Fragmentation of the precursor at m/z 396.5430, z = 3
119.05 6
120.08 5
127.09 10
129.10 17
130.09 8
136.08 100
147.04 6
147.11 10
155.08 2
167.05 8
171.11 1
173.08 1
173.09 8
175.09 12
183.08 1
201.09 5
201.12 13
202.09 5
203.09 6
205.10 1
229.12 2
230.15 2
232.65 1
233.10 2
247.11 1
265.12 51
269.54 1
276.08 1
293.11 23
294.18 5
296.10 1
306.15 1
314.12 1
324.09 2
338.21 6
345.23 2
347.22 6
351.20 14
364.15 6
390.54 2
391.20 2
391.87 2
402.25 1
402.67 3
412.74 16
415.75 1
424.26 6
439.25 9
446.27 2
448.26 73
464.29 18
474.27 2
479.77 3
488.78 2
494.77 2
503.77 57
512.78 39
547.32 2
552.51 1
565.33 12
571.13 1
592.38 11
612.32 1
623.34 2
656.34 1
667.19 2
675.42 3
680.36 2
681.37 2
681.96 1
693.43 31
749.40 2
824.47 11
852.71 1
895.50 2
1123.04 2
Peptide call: YEAMTKLGFK
Conf.: secure
Modifications: none | Error: +1.3 ppm | Measured neutral mass: 1186.607 Da | Order not fixed by the main ion series: none
Fragment annotation:
120.08 → imm(F)
129.10 → y1-H2O
130.09 → y1-NH3
136.08 → imm(Y)
147.11 → y1
171.11 → internal LG
173.09 → internal EA-CO
175.09 → internal AM-CO
183.08 → internal EA-H2O
201.09 → internal EA
203.09 → internal AM
205.10 → internal GF
230.15 → internal TK
232.65 → y4++
233.10 → internal MT
265.12 → a2
293.11 → b2
294.18 → y2
338.21 → y6-H2O++
347.22 → y6++
351.20 → y3
364.15 → b3
390.54 → precursor-H2O+++
412.74 → y7++
439.25 → y8-H2O++
448.26 → y8++
464.29 → y4
503.77 → y9-H2O++
512.78 → y9++
592.38 → y5
675.42 → y6-H2O
693.43 → y6
824.47 → y7

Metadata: Sample: Homo sapiens. The peptides result from digestion with trypsin. Fragmentation type: HCD.